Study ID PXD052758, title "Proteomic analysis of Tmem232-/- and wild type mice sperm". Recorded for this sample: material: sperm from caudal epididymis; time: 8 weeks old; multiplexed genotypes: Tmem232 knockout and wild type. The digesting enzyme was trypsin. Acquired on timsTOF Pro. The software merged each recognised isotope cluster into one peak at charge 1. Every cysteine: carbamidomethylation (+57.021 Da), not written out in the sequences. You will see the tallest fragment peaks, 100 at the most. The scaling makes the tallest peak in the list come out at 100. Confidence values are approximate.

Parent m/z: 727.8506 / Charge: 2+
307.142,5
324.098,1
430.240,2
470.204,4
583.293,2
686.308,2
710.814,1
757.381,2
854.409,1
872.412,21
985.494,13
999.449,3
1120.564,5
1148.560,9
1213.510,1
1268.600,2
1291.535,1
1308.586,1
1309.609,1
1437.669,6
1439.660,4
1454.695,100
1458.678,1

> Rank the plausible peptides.
#1 SVSRPTEDLYCK - confident

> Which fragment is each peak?
307.142	y2
430.240	b4
470.204	y3
583.293	y4
757.381	b7
854.409	b8-H2O
872.412	b8
985.494	b9
1120.564	a10
1148.560	b10
1268.600	y10
1308.586	b11
1454.695	precursor